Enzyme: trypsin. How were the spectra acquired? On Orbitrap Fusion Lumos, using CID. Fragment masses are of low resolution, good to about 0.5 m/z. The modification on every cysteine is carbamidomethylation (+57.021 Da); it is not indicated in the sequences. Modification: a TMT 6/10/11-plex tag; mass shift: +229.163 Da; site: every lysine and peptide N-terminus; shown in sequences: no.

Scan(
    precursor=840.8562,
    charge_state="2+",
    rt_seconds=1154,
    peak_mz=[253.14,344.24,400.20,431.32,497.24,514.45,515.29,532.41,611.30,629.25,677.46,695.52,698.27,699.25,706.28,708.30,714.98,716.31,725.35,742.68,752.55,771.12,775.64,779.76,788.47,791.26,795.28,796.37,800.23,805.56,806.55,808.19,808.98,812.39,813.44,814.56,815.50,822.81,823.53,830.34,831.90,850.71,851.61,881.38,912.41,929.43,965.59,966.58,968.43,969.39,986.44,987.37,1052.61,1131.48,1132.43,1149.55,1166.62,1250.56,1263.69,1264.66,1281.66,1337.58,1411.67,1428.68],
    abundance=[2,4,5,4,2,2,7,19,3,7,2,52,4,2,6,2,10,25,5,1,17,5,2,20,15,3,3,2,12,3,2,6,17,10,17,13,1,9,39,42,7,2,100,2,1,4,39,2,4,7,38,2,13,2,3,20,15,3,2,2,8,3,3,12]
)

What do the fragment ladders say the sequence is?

Precursor m/z 840.8562, charge 2+, neutral mass 1679.698 Da.

y fragments, read from the C-terminus, starting with one water and one proton (19.018):
y2 253.14: +234.12 = perhaps A + Y, or F + S, or H + P, or M(+15.99) + S (order unknown)
y3 400.20: +147.06 = tentatively F, or M(+15.99)
y5 629.25: +229.05 = perhaps D + N, or Q + T (order unknown)
y6 716.31: +87.06 = S
y7 830.34: +114.03 = N
y8 929.43: +99.09 = V
y9 986.44: +57.01 = G
y10 1149.55: +163.11 = Y
y11 1250.56: +101.01 = T
y12 1337.58: +87.02 = S
Difference between MH+ and the last y ion: 343.13 = N with the terminal +229.16

b series | from N-terminus | start H+ (1.007):
b1 344.24: +343.23 = N with the terminal +229.16
b2 431.32: +87.08 = S
b3 532.41: +101.09 = T
b4 695.52: +163.11 = Y
b5 752.55: +57.03 = G
b6 851.61: +99.06 = V
b7 965.59: +113.98 = N
b8 1052.61: +87.02 = S
b9 1166.62: +114.01 = N
b10 1281.66: +115.04 = D
b11 1428.68: +147.02 = tentatively F, or M(+15.99)
Spacing between the final b ion and MH+ minus water: 234.01 = perhaps A + Y, or F + S, or H + P, or M(+15.99) + S (order unknown)

So far the sequence reads NSTYGVNSND(147.02 Da)(234.12 Da), with masses in place of the unread parts.

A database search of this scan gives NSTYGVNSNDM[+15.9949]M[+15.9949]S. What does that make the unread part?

Gap 147.02 -> M[+15.9949] (147.035)
Gap 234.12 -> M[+15.9949]S (234.067)
Peptide mass: 1679.697 Da (calculated).

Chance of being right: 99%
Peak identities:
  253.14 y2
  344.24 b1
  400.20 y3
  431.32 b2
  497.24 y4-H2O
  532.41 b3
  611.30 y5-H2O
  629.25 y5
  677.46 b4-H2O
  695.52 b4
  698.27 y6-H2O
  716.31 y6
  752.55 b5
  812.39 y7-H2O
  823.53 a6
  830.34 y7
  831.90 prec-H2O^2+
  851.61 b6
  929.43 y8
  965.59 b7
  966.58 b7 isotope
  968.43 y9-H2O
  969.39 y9-NH3
  986.44 y9
  987.37 y9 isotope
  1052.61 b8
  1131.48 y10-H2O
  1132.43 y10-NH3
  1149.55 y10
  1166.62 b9
  1250.56 y11
  1263.69 b10-H2O
  1264.66 b10-NH3
  1281.66 b10
  1337.58 y12
  1411.67 b11-NH3
  1428.68 b11